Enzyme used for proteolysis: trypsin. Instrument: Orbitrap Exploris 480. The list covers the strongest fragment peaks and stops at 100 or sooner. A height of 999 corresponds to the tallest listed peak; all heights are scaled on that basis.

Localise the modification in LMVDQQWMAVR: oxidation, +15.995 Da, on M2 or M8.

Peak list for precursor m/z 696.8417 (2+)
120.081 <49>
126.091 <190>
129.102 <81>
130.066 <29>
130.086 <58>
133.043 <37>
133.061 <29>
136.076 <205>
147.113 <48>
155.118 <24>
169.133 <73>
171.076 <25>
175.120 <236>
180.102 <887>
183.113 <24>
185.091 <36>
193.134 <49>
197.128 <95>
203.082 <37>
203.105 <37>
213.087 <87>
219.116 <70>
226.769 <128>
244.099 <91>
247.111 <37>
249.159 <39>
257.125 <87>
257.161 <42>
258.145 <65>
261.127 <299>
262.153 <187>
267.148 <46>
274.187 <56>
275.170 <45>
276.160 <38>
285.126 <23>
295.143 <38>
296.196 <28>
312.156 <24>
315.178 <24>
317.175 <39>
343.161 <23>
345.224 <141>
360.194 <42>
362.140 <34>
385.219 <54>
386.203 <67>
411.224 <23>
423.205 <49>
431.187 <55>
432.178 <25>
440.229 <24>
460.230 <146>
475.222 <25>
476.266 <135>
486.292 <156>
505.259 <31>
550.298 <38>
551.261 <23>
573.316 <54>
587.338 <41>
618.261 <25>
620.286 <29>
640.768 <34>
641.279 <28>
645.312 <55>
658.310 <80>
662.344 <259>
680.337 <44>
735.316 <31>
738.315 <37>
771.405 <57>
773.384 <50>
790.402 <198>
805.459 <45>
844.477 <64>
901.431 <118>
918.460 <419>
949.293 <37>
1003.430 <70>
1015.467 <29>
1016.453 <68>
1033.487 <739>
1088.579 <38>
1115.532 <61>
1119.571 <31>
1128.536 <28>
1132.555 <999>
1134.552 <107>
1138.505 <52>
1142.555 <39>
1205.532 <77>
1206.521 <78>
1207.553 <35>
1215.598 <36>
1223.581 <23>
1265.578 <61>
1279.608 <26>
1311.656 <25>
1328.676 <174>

So it is M2: LM(+15.99)VDQQWMAVR. The ions y7 at 918.460, y8 at 1033.487 and y9 at 1132.555 fit M2 and not M8.

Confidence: 0.99
Peak assignments:
mz,ion
175.12,y1
274.19,y2
345.22,y3
476.27,y4
662.34,y5
790.40,y6
918.46,y7
1033.49,y8
1132.56,y9
261.13,b2
360.19,b3
475.22,b4
257.16,y2-NH3
645.31,y5-NH3
901.43,y7-NH3
1016.45,y8-NH3
1115.53,y9-NH3
1215.60,y10-CH4SO
197.13,b2-CH4SO
296.20,b3-CH4SO
411.22,b4-CH4SO
219.12,M(+15.99)V-CO internal
247.11,M(+15.99)V internal
257.13,QQ internal
343.16,VDQ internal
362.14,M(+15.99)VD internal